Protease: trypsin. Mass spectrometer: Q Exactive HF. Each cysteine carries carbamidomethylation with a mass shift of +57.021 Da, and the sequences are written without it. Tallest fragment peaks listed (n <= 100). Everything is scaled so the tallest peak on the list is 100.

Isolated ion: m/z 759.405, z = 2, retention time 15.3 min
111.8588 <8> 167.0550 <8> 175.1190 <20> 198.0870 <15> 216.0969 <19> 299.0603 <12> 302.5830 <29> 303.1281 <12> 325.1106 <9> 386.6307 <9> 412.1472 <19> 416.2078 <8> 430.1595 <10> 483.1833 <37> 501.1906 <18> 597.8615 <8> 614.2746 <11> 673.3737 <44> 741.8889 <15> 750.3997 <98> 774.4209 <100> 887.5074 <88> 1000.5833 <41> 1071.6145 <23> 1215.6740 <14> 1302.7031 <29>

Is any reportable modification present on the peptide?
Nope.

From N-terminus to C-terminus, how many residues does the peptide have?
Residues: 16.

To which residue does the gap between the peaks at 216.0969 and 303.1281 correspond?
Subtraction gives 87.0312, which matches the residue mass of serine (S) (87.0320).

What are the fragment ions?
774.4209 → y8
750.3997 → precursor-H2O++
887.5074 → y9
673.3737 → y7
1000.5833 → y10
1302.7031 → y14
1071.6145 → y11
175.1190 → y1
216.0969 → b2
501.1906 → b6-NH3
198.0870 → b2-H2O
1215.6740 → y13
303.1281 → b3
614.2746 → b7-NH3
430.1595 → b5-NH3

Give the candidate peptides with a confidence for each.
QSSGSALLTGNAGAKR
Estimated confidence: 99%
Alternatives: none

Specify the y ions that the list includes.
y1, y7, y8, y9, y10, y11, y13 and y14.

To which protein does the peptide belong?
Nephrocystin 3-like N-terminal domain-containing protein (ASPBRDRAFT_162737, A0A1L9U5M6), residues 1980 to 1995.

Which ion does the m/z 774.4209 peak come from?
You are looking at y8 at m/z 774.4209, which corresponds to the last 8 residues (TGNAGAKR), charge 1+.

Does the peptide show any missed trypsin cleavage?
1 left uncut: after K15.